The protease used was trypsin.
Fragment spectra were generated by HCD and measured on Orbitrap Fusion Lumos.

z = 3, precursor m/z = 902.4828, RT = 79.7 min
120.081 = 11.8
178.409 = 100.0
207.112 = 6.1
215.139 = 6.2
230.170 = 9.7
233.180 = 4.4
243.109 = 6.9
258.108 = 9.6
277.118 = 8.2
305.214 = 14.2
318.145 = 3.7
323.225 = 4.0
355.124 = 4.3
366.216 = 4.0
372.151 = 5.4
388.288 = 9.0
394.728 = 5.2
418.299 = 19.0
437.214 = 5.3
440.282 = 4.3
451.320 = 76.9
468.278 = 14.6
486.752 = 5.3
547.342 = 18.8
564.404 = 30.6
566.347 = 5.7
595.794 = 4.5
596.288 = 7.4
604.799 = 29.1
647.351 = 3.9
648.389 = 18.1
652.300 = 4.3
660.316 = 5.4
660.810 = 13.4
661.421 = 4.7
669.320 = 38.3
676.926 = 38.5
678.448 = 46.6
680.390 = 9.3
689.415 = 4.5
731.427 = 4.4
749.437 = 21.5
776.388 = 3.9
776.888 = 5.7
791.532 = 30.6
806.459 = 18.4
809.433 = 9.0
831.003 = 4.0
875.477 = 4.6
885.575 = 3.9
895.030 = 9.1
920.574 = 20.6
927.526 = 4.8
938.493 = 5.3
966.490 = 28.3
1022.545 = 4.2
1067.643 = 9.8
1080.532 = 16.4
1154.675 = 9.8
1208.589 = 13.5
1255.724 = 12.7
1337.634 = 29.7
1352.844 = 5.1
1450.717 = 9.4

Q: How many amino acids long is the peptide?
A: Its length is 18 residues.

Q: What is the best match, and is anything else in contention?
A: (tmtpro)-IETTGC(cam)NQEITSFEINLK(tmtpro) (confidence 99%)

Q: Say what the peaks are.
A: 451.32 y(1)+, 564.40 y(2)+, 678.45 y(3)+, 791.53 y(4)+, 920.57 y(5)+, 1067.64 y(6)+, 1154.68 y(7)+, 1255.72 y(8)+, 418.30 b(1)+, 547.34 b(2)+, 648.39 b(3)+, 749.44 b(4)+, 806.46 b(5)+, 966.49 b(6)+, 1080.53 b(7)+, 1208.59 b(8)+, 1337.63 b(9)+, 1450.72 b(10)+, 661.42 y(3)-NH3+, 731.43 b(4)-H2O+, 938.49 a(6)+, 215.14 internal IT, 243.11 internal NQ, 258.11 internal QE, 277.12 internal FE, 372.15 internal NQE, 120.08 immonium F, 305.21 whole tag
Apparently also in the isolation window: (tmtpro)-YPLEIK(tmtpro)PPNQPLAAIDSENVENDK(tmtpro) (4+, m/z 902.50): 566.35 y(2)+, 680.39 y(3)+, 809.43 y(4)+, 1022.55 y(6)+, 1352.84 b(6)+